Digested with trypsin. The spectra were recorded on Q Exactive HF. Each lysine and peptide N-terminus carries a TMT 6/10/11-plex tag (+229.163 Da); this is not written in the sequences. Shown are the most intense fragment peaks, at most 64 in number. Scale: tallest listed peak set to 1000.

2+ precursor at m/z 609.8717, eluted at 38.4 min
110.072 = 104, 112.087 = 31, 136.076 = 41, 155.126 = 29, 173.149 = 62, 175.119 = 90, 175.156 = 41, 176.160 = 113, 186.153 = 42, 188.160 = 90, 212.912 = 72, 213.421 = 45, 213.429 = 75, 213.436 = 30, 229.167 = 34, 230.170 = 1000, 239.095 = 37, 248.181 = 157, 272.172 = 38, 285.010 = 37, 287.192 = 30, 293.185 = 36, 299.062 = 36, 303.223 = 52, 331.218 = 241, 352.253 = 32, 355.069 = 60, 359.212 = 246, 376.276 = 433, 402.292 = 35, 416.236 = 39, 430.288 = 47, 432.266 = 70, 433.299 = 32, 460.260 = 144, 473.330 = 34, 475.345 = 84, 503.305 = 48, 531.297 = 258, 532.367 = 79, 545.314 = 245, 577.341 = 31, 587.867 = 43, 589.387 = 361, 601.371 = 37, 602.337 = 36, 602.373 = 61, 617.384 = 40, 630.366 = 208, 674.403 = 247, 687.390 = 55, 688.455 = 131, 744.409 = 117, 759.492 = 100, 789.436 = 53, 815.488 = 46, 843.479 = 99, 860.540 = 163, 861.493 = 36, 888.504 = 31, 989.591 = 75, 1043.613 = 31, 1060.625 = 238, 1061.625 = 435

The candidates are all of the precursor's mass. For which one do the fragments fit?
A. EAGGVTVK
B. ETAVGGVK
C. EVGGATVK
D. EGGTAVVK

Which one? B, ETAVGGVK.

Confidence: secure
Annotation: 230.170 whole tag | 331.218 a1 | 359.212 b1 | 376.276 y1 | 432.266 a2 | 460.260 b2 | 475.345 y2 | 503.305 a3 | 531.297 b3 | 532.367 y3 | 589.387 y4 | 602.373 a4 | 630.366 b4 | 687.390 b5 | 688.455 y5 | 744.409 b6 | 759.492 y6 | 815.488 a7 | 843.479 b7 | 860.540 y7